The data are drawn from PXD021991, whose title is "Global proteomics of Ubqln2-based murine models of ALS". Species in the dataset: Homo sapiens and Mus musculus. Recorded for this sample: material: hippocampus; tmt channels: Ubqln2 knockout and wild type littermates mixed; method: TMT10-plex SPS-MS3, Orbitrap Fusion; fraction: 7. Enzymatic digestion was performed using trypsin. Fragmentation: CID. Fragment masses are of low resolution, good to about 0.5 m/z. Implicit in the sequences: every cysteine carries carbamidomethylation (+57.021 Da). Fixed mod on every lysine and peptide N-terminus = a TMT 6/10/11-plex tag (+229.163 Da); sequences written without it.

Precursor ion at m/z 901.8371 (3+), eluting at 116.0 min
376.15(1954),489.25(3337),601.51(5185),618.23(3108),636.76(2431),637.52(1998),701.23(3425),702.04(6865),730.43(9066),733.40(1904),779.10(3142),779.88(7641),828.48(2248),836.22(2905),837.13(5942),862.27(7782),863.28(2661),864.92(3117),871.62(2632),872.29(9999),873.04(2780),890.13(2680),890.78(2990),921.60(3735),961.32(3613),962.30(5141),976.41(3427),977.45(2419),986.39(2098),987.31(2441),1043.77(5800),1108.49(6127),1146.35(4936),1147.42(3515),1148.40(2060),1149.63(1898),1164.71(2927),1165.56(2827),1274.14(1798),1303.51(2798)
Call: KFQNPQAEGVNAVEDEIK (firm, 99%)
Modified residues: only the fixed ones
Formula: C111[13C]12H198N27[15N]3O37
Calculated mass: 2702.4848 Da
Mass error: +1.7 ppm
Matched intensity: 61%
Cleavages seen: 12 of 17
Protein's organism: Mus musculus
Precursor neutral mass: 2702.489 Da
Cleavage: one end was not made by the enzyme
Residues whose order the peaks leave open: K1-N4, P5-Q6, G9-V10
Peak identities: y1 (376.15) | y2 (489.25) | b6^2 (601.51) | y3 (618.23) | b7^2 (636.76) | b8^2 (701.23) | y4 (733.40) | b10^2 (779.88) | b11^2 (836.22) | y5 (862.27) | y5+i (863.28) | y14^2 (864.92) | b12^2 (872.29) | y15^2 or b13^2 (921.60) | y6 (961.32) | b4 (976.41) | b4+i (977.45) | b14^2 (986.39) | b15^2 (1043.77) | b16^2 (1108.49) | y8 (1146.35) | y8+i (1147.42) | b17^2 (1164.71)